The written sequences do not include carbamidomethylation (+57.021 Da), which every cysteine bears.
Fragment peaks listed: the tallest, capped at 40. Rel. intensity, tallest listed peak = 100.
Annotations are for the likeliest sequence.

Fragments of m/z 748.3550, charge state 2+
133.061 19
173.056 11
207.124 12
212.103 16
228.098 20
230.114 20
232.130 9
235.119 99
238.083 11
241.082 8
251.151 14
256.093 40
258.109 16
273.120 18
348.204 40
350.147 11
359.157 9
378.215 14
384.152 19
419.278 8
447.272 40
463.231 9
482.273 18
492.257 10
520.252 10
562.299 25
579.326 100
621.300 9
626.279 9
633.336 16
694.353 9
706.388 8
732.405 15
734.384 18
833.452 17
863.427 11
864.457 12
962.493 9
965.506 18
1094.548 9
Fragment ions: 133.061 is y1 +N, 232.130 is y2 +V, 482.273 is y4 +HL, 579.326 is y5 +P, 694.353 is y6 +D, 864.457 is y8 +GL, 965.506 is y9 +T, 1094.548 is y10 +E, 173.056 is b2 +DG, 562.299 is y5-NH3, 256.093 is b3-H2O, 384.152 is b4-H2O, 348.204 is internal PHL, 350.147 is internal DPH, 359.157 is internal TQE, 447.272 is internal PHLV, 463.231 is internal LDPH
Likeliest peptide: DGTQETGLDPHLVN (0.99)
Elemental formula: C62H98N18O25
Calculated mass: 1494.6951 Da
Precursor mass error: +0.3 ppm
Bonds covered: 9 of 13
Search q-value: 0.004
Protein match: Putative thiosulfate sulfurtransferase mpst-1 (mpst-1, O17730)
Species: Caenorhabditis elegans
Specificity: one end was not made by the enzyme

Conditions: The sample originates from Caenorhabditis elegans. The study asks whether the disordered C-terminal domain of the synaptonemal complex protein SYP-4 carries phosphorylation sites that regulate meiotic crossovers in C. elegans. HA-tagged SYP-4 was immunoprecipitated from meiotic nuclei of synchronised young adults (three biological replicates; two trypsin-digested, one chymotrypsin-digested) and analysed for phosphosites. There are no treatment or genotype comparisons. Conditions of this sample: strain: syp-4::ha(ie29); gfp::cosa-1(meIs8); genotype: HA-tagged SYP-4, GFP-tagged COSA-1; material: meiotic nuclei from germline; time: young adult (48 hours after L1); medium: peptone-enriched nematode growth medium with E. coli OP50; treatment: bait: anti-HA antibody (SYP-4::HA); extract: anti-HA immunoprecipitation, in-gel digestion. Digestion was done with chymotrypsin.